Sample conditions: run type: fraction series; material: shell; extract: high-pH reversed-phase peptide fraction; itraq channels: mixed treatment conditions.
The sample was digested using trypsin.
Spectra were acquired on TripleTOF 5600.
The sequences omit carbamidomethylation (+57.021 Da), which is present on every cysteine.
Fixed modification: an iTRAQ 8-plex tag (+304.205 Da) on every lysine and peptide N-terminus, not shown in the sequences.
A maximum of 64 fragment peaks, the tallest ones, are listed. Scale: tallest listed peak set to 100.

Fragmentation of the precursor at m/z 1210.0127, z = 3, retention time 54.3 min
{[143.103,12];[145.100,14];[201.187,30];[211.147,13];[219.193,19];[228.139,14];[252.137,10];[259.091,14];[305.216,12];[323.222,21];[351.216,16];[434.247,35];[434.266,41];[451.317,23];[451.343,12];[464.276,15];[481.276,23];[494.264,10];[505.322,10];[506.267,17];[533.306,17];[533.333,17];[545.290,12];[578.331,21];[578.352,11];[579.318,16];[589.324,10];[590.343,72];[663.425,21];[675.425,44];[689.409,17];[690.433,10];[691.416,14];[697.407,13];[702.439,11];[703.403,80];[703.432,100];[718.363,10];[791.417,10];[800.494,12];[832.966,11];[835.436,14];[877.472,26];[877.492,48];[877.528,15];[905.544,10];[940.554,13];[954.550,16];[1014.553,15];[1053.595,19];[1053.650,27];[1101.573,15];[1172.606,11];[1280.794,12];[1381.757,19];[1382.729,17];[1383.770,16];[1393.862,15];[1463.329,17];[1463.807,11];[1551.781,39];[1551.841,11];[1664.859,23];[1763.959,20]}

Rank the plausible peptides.
EVGLPPGVLNILTGLGPDAGAPLASHPDVDK
Reliability: very strong, 99%
Alternatives: none

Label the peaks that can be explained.
703.432 (b4), 590.343 (b3), 877.492 (y5), 675.425 (a4), 434.247 (b1), 1053.650 (b8), 451.317 (y1), 481.276 (int. PGVLN), 578.331 (int. PPGVLN), 1463.329 (y27 2+), 533.333 (b2), 506.267 (int. PLASH), 1382.729 (y10), 954.550 (b7), 1393.862 (b11), 1101.573 (y7), 1014.553 (y6), 305.216 (whole tag), 800.494 (b5), 1280.794 (b10), 1172.606 (y8), 1463.807 (y27 2+ isotope), 791.417 (y13 2+), 252.137 (int. PPG), 505.322 (a2)

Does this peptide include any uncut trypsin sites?
No site was missed.

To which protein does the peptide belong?
aminobutyraldehyde dehydrogenase (Ahy_A01g001790, A0A445EPG6), residues 203 to 233.